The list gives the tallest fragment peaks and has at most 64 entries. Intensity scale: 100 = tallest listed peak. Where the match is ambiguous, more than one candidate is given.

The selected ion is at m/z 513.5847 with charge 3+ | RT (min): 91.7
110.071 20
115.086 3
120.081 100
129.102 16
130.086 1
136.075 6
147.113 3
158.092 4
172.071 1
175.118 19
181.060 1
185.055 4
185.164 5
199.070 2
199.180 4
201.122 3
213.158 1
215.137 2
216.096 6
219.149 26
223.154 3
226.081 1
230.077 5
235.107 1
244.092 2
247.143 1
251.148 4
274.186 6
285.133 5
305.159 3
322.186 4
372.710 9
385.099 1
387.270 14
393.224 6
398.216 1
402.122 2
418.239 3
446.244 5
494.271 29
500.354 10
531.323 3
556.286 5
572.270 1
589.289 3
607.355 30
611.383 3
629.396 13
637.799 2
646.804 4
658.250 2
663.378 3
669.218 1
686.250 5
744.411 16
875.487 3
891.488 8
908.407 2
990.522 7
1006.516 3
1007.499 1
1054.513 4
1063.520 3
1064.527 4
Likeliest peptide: FVDNGDFHITAFR (prob. 0.99)
Calculated mass: 1537.7314 Da; Matched intensity: 69%; Bond coverage: 11 of 12; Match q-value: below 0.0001; Precursor neutral mass: 1537.732 Da; Stretches of unproven order: F1-V2
Fragment matches:
* 175.12 = y1
* 322.19 = y2
* 393.22 = y3
* 494.27 = y4
* 607.36 = y5
* 744.41 = y6
* 372.71 = y6^2
* 891.49 = y7
* 446.24 = y7^2
* 1006.52 = y8
* 1063.52 = y9
* 589.29 = y10^2
* 646.80 = y11^2
* 247.14 = b2
* 158.09 = y1-NH3
* 305.16 = y2-NH3
* 637.80 = y11-H2O^2
* 219.15 = a2
* 172.07 = internal NG
* 215.14 = internal IT
* 223.15 = internal HI-CO
* 230.08 = internal DN
* 251.15 = internal HI
* 285.13 = internal FH
* 398.22 = internal FHI
* 402.12 = internal DNGD
* 110.07 = imm. H
* 120.08 = imm. F
* 1064.53 = y9 13C

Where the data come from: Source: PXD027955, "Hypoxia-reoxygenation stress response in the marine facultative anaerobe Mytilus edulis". The sample was obtained from Mytilus edulis. Peptides were generated by digestion with trypsin. MS used: Q Exactive.